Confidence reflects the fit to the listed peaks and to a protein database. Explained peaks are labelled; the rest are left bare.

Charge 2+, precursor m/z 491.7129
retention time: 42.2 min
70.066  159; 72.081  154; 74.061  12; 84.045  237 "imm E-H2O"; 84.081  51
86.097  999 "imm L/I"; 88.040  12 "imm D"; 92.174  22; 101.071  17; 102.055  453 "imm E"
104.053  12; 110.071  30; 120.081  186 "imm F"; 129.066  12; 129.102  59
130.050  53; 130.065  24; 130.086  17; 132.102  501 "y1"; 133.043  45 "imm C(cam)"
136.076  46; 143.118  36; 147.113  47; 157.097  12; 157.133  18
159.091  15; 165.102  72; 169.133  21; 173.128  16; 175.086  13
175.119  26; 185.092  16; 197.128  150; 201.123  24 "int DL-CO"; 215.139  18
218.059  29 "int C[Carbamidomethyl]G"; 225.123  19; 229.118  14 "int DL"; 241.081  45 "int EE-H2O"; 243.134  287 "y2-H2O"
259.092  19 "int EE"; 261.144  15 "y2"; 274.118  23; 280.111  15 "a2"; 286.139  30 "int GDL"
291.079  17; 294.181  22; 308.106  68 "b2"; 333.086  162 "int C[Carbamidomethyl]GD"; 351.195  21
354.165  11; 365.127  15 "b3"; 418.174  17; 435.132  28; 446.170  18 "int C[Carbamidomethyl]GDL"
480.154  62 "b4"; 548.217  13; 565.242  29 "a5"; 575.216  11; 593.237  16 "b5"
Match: FC[Carbamidomethyl]GDLEEL
ID confidence: 0.99
Mods: carbamidomethylation on C2; Chemical formula: C42H63N9O16S; Calculated mass: 981.4113 Da; Precursor error: -0.1 ppm; Bonds covered: 6 of 7; Protein match: Aerobic respiration control protein ArcA (arcA, B6EKZ0); Residues: 232-239; Observed mass: 981.411 Da

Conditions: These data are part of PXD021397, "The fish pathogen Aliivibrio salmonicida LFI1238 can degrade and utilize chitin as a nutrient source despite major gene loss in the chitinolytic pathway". The sample was sourced from Aliivibrio salmonicida LFI1238. Recorded for this sample: strain: LFI1238; medium: minimal medium with 1% beta-chitin as sole carbon source; time: mid-exponential phase. Protein cleavage by trypsin. Instrument = Q Exactive; fragmentation = HCD.